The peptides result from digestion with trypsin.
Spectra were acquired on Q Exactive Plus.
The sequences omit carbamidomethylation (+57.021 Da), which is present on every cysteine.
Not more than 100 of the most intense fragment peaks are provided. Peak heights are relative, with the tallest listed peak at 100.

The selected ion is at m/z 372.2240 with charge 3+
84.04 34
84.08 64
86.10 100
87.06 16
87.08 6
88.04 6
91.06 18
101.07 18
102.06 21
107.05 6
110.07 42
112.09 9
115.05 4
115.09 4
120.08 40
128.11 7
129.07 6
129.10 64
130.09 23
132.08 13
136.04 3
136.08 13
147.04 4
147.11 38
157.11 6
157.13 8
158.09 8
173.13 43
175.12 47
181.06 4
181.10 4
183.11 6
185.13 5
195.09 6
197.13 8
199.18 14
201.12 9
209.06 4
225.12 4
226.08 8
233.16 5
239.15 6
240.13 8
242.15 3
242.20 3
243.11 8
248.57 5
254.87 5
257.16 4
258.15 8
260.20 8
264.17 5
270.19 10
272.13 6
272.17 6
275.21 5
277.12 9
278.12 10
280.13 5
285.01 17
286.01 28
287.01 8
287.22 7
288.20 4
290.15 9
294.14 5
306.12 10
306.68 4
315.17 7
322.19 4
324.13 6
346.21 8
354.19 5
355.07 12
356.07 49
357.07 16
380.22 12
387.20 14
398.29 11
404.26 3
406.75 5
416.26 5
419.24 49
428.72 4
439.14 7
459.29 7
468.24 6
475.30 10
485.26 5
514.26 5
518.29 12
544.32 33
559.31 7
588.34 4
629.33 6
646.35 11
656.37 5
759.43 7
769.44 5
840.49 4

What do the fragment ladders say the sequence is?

The uncharged mass of the precursor at m/z 372.2240 (3+) is 1113.650 Da.

y ions in order from the C-terminus, measured from water plus a proton (19.018):
y1 147.11: +128.09 = K
y3 346.21: +199.10 = a mass that would fit A + Q
y4 459.29: +113.08 = L/I
y5 588.34: +129.05 = E
Going from the last y ion to the whole peptide (MH+): 526.32 = unidentified residues

The b series is read from the N-terminus and starts from a proton (1.007):
b2 270.19: +269.18 = a mass that would fit L/I + R
b3 398.29: +128.10 = K
b 840.49: +442.20 = unidentified residues
(MH+ - H2O) less the final b ion: 256.16 = a mass that would fit K + Q

Between the cleavages of b 398.29 and y 588.34, by the precursor mass: 129.03 = E
Between the cleavages of b 840.49 and y 346.21, by the precursor mass: 71.04 = A
Between the cleavages of b 840.49 and y 147.11, by the precursor mass: 128.06 = Q

So far the sequence reads [269.18]KEELAQK, with masses in place of the unread parts. Each L may be isoleucine.

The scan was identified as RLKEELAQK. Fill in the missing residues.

269.18 Da is RL, whose residues add up to 269.185.
Total: 1113.651 Da calculated, 1113.650 Da from the precursor.

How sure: near certain, 99%
Labelled peaks:
84.04  immonium E-H2O
84.08  immonium K-NH3
86.10  immonium L/I
101.07  immonium Q
102.06  immonium E
112.09  immonium R-NH3
129.10  y1-H2O
130.09  y1-NH3
147.11  y1
242.20  a2
257.16  y2-H2O
258.15  y2-NH3
264.17  b4^2
270.19  b2
346.21  y3
398.29  b3
459.29  y4
588.34  y5
840.49  b7